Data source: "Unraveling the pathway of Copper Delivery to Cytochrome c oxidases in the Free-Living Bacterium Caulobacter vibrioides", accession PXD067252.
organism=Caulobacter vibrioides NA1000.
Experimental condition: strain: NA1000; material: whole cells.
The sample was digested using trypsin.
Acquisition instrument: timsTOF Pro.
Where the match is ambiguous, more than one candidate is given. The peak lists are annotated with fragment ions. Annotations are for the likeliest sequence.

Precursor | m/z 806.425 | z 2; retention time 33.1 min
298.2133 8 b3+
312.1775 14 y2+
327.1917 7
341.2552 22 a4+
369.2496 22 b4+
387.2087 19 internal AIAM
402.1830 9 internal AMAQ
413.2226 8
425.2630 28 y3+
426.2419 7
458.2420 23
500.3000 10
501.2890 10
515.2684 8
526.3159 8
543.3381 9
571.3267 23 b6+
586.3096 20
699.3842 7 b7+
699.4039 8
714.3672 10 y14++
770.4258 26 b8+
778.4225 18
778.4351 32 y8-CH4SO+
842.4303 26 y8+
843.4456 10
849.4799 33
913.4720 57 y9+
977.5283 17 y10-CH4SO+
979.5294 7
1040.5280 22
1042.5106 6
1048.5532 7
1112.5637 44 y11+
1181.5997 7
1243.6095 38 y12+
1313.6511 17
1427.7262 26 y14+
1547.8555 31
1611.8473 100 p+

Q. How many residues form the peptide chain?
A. Residues: 16.

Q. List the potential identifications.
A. LAIAMAQAGGM(ox)GVLHR 0.99

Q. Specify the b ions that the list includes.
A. b3, b4, b6, b7 and b8.

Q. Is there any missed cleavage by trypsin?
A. No site was missed.

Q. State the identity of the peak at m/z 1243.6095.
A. It is y12+ at m/z 1243.6095: the last 12 residues (MAQAGGMGVLHR), charge 1+.